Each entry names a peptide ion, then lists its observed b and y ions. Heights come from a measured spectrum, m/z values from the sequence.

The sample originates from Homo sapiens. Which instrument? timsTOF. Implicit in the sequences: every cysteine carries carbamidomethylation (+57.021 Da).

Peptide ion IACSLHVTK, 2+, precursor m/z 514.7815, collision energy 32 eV
#1 682.3341,1000 "b6"
#2 347.2289,725 "y3"
#3 844.4346,688 "y7"
#4 684.4039,532 "y6"
#5 781.4025,514 "b7"
#6 484.2878,504 "y4"
#7 915.4717,220 "y8"
#8 597.3719,110 "y5"

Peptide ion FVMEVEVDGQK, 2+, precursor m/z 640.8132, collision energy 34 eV
#1 774.3992,1000 "y7"
#2 675.3308,896 "y6"
#3 546.2882,875 "y5"
#4 903.4418,854 "y8"
#5 1034.4823,834 "y9"
#6 447.2198,796 "y4"
#7 332.1928,370 "y3"
#8 507.2272,304 "b4"
#9 247.1441,266 "b2"
#10 606.2956,142 "b5"
#11 1133.5507,125 "y10"
#12 735.3382,104 "b6"

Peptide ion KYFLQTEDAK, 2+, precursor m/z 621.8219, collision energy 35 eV
#1 333.1768,1000 "y3"
#2 552.3181,1000 "b4"
#3 1096.5310,885 "b9"
#4 218.1499,781 "y2"
#5 951.4782,760 "y8"
#6 910.4669,708 "b7"
#7 563.2672,625 "y5"
#8 680.3766,583 "b5"
#9 804.4098,583 "y7"
#10 691.3257,333 "y6"
#11 1114.5415,281 "y9"
#12 1025.4939,94 "b8"

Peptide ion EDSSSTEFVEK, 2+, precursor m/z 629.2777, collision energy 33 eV
#1 276.1554,1000 "y2"
#2 839.4146,850 "y7"
#3 375.2238,800 "y3"
#4 752.3825,668 "y6"
#5 1128.5055,655 "y10"
#6 1013.4786,446 "y9"
#7 522.2922,396 "y4"
#8 245.0768,359 "b2"
#9 332.1088,345 "b3"
#10 926.4465,309 "y8"
#11 607.2206,286 "b6"
#12 736.2632,282 "b7"
#13 651.3348,205 "y5"
#14 883.3316,191 "b8"